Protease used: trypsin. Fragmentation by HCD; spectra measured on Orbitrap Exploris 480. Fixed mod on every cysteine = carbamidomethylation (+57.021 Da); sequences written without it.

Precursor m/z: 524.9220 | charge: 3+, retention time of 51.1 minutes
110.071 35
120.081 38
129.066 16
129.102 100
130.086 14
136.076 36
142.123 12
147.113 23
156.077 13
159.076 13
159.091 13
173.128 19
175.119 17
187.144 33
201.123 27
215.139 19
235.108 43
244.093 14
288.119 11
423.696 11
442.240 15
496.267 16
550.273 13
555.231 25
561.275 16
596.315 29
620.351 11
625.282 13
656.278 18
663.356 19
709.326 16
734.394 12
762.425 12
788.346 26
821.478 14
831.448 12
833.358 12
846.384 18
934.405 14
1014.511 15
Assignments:
ion	m/z
y1-18	129.102
y1-17	130.086
y1	147.113
b3-18^2	156.077
b4	442.240
b6	596.315
Best candidate: RDGIPGPAMEECIK (toss-up)
Precursor neutral mass: 1571.744 Da